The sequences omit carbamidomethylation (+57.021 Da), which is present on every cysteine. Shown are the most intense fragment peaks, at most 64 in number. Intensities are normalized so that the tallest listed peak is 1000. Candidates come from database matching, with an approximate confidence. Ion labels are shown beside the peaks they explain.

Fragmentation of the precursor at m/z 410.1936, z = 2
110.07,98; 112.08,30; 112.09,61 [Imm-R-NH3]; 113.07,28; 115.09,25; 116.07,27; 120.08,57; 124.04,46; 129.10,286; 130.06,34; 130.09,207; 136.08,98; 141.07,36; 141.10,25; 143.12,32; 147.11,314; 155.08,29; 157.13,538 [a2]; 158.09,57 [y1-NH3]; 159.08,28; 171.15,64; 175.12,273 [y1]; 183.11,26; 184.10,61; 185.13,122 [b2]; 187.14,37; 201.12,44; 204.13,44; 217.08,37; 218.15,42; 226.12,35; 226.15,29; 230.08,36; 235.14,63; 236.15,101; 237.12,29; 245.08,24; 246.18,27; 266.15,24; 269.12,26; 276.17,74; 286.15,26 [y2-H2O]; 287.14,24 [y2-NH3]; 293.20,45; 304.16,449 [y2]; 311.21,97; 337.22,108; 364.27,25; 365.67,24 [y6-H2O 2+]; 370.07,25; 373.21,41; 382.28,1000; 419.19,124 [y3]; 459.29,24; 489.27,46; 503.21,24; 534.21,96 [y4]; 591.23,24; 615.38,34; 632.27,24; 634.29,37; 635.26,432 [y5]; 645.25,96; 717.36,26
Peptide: ALTDDER [fairly high, 90%]
Formula: C32H54N10O15; Precursor mass error: -5.3 ppm; Share of listed intensity explained: 36%; Cleavages seen: 5 of 6; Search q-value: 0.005; Neutral mass: 818.373 Da

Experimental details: enzyme=trypsin. Note that the data were acquired on Q Exactive with HCD fragmentation.